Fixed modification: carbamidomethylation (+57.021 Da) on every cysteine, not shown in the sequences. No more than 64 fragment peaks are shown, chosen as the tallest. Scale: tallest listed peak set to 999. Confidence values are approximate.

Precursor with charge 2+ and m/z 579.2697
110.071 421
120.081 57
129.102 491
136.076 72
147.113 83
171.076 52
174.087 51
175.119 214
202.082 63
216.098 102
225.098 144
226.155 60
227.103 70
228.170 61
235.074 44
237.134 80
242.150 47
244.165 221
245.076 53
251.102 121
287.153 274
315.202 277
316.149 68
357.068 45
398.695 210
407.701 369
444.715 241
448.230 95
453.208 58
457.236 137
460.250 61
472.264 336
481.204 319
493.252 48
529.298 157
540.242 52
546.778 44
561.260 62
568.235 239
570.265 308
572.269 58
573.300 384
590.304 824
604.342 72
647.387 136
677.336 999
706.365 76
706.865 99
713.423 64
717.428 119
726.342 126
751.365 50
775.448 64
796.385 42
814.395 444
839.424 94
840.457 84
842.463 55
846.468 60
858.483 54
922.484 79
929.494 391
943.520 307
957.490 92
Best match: T[+27.9949]DVHSPGNFR (0.50); else [+27.9949]-TDVHSPGNFR (0.35)
Localization is not certain.
Protein's organism: Homo sapiens; Measured neutral mass: 1156.525 Da
Explained peaks (top candidate): imm(H) = 110.071, imm(F) = 120.081, y1 = 175.119, int HS = 225.098, int VH = 237.134, b2 = 245.076, a3 = 316.149, y7-18^2 = 398.695, y7^2 = 407.701, y8-18^2 = 448.230, a4 = 453.208, y8^2 = 457.236, b4 = 481.204, y4 = 493.252, a5 = 540.242, b5 = 568.235, p-18^2 = 570.265, y5 = 590.304, y6 = 677.336, y7-18 = 796.385, y7 = 814.395

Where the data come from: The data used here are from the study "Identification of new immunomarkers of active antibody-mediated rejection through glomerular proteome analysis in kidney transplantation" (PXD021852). The sample material stems from Homo sapiens. Sample conditions: material: laser-microdissected glomeruli from FFPE kidney allograft biopsy. Proteolytic enzyme: trypsin. Which instrument? Orbitrap Fusion Lumos.